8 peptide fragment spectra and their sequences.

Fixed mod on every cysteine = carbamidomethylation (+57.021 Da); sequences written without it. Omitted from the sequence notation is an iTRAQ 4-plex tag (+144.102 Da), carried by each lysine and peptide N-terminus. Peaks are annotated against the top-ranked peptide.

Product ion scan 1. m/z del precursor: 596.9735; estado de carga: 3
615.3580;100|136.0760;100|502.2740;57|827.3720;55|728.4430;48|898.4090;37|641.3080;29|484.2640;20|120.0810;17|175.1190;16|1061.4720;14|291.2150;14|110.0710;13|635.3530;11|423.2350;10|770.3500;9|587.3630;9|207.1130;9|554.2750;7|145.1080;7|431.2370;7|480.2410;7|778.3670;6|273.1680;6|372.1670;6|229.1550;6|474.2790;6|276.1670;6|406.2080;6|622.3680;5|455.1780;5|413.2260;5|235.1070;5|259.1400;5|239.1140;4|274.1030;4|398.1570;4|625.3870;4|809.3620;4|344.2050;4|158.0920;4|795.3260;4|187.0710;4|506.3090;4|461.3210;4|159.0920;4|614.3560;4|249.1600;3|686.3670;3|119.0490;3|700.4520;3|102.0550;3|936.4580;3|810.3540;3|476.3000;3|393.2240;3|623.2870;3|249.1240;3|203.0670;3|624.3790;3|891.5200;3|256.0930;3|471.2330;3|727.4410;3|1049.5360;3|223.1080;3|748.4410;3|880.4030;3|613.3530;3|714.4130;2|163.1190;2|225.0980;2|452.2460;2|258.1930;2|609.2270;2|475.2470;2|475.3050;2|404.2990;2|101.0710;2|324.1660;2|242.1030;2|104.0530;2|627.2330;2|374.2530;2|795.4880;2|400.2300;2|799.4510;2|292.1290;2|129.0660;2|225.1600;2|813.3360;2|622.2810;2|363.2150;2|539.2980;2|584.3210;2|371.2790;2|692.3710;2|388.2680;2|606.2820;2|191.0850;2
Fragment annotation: 175.1190 is y1; 276.1670 is y2; 423.2350 is y3; 554.2750 is y4; 641.3080 is y5; 770.3500 is y6; 827.3720 is y7; 898.4090 is y8; 1061.4720 is y9; 273.1680 is b1; 344.2050 is b2; 431.2370 is b3; 502.2740 is b4; 615.3580 is b5; 728.4430 is b6; 158.0920 is y1-NH3; 259.1400 is y2-NH3; 406.2080 is y3-NH3; 809.3620 is y7-H2O; 880.4030 is y8-H2O; 413.2260 is b3-H2O; 484.2640 is b4-H2O; 474.2790 is a4; 587.3630 is a5; 700.4520 is a6; 129.0660 is int AG; 187.0710 is int GE; 207.1130 is int YA-CO; 235.1070 is int YA; 249.1240 is int FT; 256.0930 is int GES-H2O; 274.1030 is int GES; 292.1290 is int YAG; 101.0710 is immonium Q; 102.0550 is immonium E; 104.0530 is immonium M; 120.0810 is immonium F; 136.0760 is immonium Y; 145.1080 is intact tag
Shortlist: {"QASALLYAGESMFTR": "near certain, 99%"}
Share of listed intensity explained: 75%
Neutral mass: 1787.899 Da

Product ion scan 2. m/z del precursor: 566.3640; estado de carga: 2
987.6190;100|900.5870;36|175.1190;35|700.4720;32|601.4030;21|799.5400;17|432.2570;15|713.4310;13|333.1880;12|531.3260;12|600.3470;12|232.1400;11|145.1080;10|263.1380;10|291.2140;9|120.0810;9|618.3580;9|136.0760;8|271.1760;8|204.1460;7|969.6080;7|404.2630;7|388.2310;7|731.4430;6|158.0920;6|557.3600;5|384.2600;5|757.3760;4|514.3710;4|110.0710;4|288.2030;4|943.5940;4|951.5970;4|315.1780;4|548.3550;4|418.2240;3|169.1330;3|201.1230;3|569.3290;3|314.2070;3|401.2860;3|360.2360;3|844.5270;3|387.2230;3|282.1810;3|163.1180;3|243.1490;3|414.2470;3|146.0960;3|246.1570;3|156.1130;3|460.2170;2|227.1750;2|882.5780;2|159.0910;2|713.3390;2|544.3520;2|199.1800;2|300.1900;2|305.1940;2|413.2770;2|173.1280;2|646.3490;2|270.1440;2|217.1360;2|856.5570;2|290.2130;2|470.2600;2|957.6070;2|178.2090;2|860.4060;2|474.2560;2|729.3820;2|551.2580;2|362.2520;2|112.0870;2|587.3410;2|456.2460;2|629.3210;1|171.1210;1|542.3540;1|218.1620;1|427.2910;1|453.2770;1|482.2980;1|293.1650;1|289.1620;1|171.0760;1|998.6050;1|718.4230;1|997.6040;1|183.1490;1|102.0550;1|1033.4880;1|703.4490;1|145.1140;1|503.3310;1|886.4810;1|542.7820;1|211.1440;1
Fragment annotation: 175.1190 is y1; 288.2030 is y2; 401.2860 is y3; 514.3710 is y4; 601.4030 is y5; 700.4720 is y6; 799.5400 is y7; 900.5870 is y8; 232.1400 is b1; 333.1880 is b2; 432.2570 is b3; 531.3260 is b4; 618.3580 is b5; 731.4430 is b6; 844.5270 is b7; 957.6070 is b8; 158.0920 is y1-NH3; 271.1760 is y2-NH3; 384.2600 is y3-NH3; 882.5780 is y8-H2O; 315.1780 is b2-H2O; 414.2470 is b3-H2O; 600.3470 is b5-H2O; 713.4310 is b6-H2O; 204.1460 is a1; 305.1940 is a2; 404.2630 is a3; 503.3310 is a4; 703.4490 is a6; 557.3600 is precursor-H2O++; 173.1280 is int TV-CO; 199.1800 is int LL-CO; 201.1230 is int TV; 227.1750 is int LL; 282.1810 is int TVV-H2O; 300.1900 is int TVV; 314.2070 is int SLL; 387.2230 is int TVVS; 413.2770 is int VSLL; 427.2910 is int SLLL; 112.0870 is immonium R-NH3; 145.1080 is intact tag
Shortlist: {"STVVSLLLR": "near certain, 99%"}
Share of listed intensity explained: 57%
Neutral mass: 1130.713 Da

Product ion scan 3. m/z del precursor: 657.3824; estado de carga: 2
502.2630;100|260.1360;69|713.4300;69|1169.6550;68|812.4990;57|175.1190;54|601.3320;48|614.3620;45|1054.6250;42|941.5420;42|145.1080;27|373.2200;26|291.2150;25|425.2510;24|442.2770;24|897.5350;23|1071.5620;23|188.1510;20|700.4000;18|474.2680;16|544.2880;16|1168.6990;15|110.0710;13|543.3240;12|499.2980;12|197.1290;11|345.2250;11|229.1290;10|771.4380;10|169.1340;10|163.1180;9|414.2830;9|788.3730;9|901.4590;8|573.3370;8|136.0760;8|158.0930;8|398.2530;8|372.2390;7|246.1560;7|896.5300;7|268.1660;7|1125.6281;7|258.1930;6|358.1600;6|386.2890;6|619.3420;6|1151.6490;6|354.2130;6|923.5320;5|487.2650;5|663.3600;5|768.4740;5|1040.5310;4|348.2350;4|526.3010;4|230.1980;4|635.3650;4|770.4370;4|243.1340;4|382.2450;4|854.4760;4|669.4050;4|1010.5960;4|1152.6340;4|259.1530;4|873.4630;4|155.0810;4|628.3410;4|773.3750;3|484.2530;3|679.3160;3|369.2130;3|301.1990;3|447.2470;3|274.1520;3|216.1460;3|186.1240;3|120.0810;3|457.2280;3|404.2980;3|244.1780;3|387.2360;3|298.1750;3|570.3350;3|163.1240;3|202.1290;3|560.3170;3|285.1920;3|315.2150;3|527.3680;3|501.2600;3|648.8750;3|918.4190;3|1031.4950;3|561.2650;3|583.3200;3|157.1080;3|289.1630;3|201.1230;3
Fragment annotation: 175.1190 is y1; 246.1560 is y2; 345.2250 is y3; 442.2770 is y4; 543.3240 is y5; 614.3620 is y6; 713.4300 is y7; 812.4990 is y8; 941.5420 is y9; 1054.6250 is y10; 260.1360 is b1; 373.2200 is b2; 502.2630 is b3; 601.3320 is b4; 700.4000 is b5; 771.4380 is b6; 157.1080 is y1-H2O; 158.0930 is y1-NH3; 229.1290 is y2-NH3; 425.2510 is y4-NH3; 526.3010 is y5-NH3; 923.5320 is y9-H2O; 484.2530 is b3-H2O; 583.3200 is b4-H2O; 854.4760 is b7-H2O; 474.2680 is a3; 573.3370 is a4; 169.1340 is int PV-CO; 197.1290 is int PV; 243.1340 is int LE; 268.1660 is int PVA; 298.1750 is int TPV; 369.2130 is int VATP; 145.1080 is intact tag
Shortlist: {"DLEVVATPVAR": "near certain, 99%"}
Share of listed intensity explained: 63%
Neutral mass: 1312.750 Da

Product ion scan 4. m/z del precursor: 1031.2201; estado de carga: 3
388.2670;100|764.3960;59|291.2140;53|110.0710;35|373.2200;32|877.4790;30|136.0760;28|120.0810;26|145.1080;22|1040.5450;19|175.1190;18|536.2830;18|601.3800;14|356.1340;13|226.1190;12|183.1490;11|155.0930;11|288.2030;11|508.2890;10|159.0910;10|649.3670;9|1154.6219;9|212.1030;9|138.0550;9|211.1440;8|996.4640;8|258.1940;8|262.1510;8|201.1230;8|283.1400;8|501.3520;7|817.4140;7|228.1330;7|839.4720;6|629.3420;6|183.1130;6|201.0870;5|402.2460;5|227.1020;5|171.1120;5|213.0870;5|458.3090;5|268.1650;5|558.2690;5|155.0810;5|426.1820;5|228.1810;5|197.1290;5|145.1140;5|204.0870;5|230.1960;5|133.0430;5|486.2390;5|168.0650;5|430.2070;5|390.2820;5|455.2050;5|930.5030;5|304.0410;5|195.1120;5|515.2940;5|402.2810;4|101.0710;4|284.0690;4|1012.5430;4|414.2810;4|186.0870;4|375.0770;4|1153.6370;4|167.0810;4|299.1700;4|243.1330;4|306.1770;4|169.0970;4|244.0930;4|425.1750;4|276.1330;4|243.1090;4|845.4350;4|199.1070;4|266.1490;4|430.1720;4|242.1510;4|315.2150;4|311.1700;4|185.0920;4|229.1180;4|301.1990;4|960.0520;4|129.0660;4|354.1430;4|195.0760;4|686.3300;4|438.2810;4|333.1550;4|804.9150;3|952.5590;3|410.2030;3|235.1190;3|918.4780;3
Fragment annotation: 291.2140 is y1; 390.2820 is y2; 601.3800 is y4; 301.1990 is y4++; 515.2940 is b3; 629.3420 is b4; 839.4720 is b6; 952.5590 is b7; 101.0710 is immonium Q; 133.0430 is immonium C(cam); 159.0910 is immonium W; 145.1080 is intact tag
Shortlist: {"QLENPLIVQLCDQWDNPALVPNVK": "very likely, 90%"}
Share of listed intensity explained: 15%
Neutral mass: 3090.638 Da

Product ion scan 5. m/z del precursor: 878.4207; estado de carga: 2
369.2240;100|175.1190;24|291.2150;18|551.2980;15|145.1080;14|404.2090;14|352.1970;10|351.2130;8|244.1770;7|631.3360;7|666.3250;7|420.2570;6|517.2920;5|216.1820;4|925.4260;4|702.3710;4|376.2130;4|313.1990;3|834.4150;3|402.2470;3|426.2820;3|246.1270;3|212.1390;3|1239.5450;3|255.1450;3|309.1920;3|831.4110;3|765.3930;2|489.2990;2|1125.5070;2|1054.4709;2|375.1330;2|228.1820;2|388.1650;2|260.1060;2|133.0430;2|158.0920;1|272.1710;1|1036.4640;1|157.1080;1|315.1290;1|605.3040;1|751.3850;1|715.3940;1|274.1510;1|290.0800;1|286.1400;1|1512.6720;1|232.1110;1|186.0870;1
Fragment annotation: 291.2150 is y1; 420.2570 is y2; 551.2980 is y3; 666.3250 is y4; 765.3930 is y5; 925.4260 is y6; 1054.4709 is y7; 1125.5070 is y8; 1239.5450 is y9; 1512.6720 is y11; 244.1770 is b1; 404.2090 is b2; 517.2920 is b3; 631.3360 is b4; 702.3710 is b5; 831.4110 is b6; 402.2470 is y2-H2O; 1036.4640 is y7-H2O; 216.1820 is a1; 376.2130 is a2; 489.2990 is a3; 315.1290 is int NAE; 375.1330 is int CVD; 388.1650 is int CIN; 133.0430 is immonium C(cam); 145.1080 is intact tag
Shortlist: {"VCINAECVDMEK": "near certain, 99%"}
Share of listed intensity explained: 43%
Neutral mass: 1754.827 Da

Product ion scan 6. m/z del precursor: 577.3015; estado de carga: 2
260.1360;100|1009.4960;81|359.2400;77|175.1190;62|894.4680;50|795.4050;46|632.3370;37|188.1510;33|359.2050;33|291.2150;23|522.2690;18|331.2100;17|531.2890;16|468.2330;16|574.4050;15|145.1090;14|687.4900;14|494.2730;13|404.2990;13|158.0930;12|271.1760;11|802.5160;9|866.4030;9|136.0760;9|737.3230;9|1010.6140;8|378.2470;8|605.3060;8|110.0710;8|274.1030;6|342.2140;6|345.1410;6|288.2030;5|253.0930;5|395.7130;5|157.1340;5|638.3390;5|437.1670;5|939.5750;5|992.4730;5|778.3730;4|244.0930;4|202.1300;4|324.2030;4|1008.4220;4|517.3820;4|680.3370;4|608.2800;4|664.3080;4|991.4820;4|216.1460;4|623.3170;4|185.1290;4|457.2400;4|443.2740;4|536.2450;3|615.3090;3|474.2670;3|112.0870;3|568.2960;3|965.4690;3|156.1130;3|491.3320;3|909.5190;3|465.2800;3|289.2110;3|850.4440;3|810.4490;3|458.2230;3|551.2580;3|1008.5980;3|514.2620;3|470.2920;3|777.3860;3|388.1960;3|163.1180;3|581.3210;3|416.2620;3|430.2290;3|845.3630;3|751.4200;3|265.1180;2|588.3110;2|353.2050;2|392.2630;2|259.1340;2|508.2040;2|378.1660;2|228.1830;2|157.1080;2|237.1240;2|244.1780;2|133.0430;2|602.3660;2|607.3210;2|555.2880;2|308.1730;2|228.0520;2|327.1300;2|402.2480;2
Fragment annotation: 175.1190 is y1; 288.2030 is y2; 359.2400 is y3; 474.2670 is y4; 531.2890 is y5; 632.3370 is y6; 795.4050 is y7; 894.4680 is y8; 260.1360 is b1; 359.2050 is b2; 522.2690 is b3; 623.3170 is b4; 680.3370 is b5; 866.4030 is b7; 157.1080 is y1-H2O; 158.0930 is y1-NH3; 271.1760 is y2-NH3; 342.2140 is y3-NH3; 457.2400 is y4-NH3; 514.2620 is y5-NH3; 615.3090 is y6-NH3; 777.3860 is y7-H2O; 778.3730 is y7-NH3; 605.3060 is b4-H2O; 331.2100 is a2; 494.2730 is a3; 568.2960 is precursor-H2O++; 157.1340 is int AL-CO; 185.1290 is int AL; 237.1240 is int YT-CO; 244.0930 is int GDA; 265.1180 is int YT; 274.1030 is int TGD; 345.1410 is int TGDA; 437.1670 is int YTGD; 112.0870 is immonium R-NH3; 136.0760 is immonium Y; 145.1090 is intact tag
Shortlist: {"DVYTGDALR": "near certain, 99%"}
Share of listed intensity explained: 61%
Neutral mass: 1152.588 Da

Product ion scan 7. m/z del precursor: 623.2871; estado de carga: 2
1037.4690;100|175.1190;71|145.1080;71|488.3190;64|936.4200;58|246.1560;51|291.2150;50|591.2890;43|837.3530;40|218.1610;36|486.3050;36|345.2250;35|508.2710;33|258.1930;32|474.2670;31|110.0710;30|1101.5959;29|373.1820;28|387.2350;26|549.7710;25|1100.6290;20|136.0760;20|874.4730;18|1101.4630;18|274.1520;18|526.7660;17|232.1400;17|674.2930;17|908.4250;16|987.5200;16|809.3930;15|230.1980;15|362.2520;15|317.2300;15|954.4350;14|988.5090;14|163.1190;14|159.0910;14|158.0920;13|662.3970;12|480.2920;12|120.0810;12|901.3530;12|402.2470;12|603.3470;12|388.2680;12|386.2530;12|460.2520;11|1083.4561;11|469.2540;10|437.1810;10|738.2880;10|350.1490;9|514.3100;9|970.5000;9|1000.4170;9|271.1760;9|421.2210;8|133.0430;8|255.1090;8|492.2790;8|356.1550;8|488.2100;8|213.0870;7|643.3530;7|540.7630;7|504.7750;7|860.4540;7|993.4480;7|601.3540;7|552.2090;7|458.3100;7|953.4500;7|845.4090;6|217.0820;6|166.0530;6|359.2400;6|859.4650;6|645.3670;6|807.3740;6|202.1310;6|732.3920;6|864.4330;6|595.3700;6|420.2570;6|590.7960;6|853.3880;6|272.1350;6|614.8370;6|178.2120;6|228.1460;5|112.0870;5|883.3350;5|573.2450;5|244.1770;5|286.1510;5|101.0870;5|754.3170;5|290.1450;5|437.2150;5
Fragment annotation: 166.0530 is y1; 437.1810 is y3; 552.2090 is y4; 738.2880 is y5; 901.3530 is y6; 1000.4170 is y7; 246.1560 is b1; 345.2250 is b2; 809.3930 is b5; 540.7630 is b7++; 217.0820 is y2-CH4SO; 373.1820 is y3-CH4SO; 488.2100 is y4-CH4SO; 674.2930 is y5-CH4SO; 837.3530 is y6-CH4SO; 883.3350 is y6-H2O; 936.4200 is y7-CH4SO; 218.1610 is a1; 317.2300 is a2; 480.2920 is a3; 591.2890 is precursor-CH4SO++; 112.0870 is immonium R-NH3; 136.0760 is immonium Y; 159.0910 is immonium W; 145.1080 is intact tag
Shortlist: {"TVYWDRDM[+15.9949]": "near certain, 99%"}
Share of listed intensity explained: 33%
Neutral mass: 1244.560 Da

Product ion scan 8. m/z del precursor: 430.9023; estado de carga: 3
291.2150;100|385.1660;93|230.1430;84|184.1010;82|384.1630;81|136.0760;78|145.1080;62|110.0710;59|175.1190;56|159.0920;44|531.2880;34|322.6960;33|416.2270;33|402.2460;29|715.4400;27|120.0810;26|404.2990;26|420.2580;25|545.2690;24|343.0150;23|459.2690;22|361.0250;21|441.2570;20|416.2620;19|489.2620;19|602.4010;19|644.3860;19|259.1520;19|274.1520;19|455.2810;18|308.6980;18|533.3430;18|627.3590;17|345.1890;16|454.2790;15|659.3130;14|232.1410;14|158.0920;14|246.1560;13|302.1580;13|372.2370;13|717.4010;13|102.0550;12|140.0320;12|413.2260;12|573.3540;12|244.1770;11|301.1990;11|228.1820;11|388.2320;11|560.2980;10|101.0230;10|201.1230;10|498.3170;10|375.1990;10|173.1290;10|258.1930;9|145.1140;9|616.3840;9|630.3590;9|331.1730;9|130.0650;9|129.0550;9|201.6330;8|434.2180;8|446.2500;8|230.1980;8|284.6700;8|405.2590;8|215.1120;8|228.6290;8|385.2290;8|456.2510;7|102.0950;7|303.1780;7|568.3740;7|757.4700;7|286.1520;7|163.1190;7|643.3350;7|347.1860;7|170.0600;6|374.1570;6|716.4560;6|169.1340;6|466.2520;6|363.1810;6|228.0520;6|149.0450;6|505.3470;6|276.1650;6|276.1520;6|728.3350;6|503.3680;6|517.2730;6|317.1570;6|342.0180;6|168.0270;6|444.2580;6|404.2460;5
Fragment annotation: 175.1190 is y1; 303.1780 is y2; 416.2620 is y3; 531.2880 is y4; 630.3590 is y5; 244.1770 is b1; 301.1990 is b2; 489.2620 is b4; 560.2980 is b5; 158.0920 is y1-NH3; 286.1520 is y2-NH3; 643.3350 is b6-H2O; 404.2460 is a3; 145.1080 is intact tag
Shortlist: {"VGMGATVDIQR": "very likely, 90%"}
Share of listed intensity explained: 15%
Neutral mass: 1289.685 Da

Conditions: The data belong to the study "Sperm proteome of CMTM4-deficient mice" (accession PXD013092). Sample: Mus musculus. Recorded for this sample: material: sperm; itraq mix: Cmtm4 knockout and wild type. The digest was prepared with trypsin. The instrument used was Q Exactive.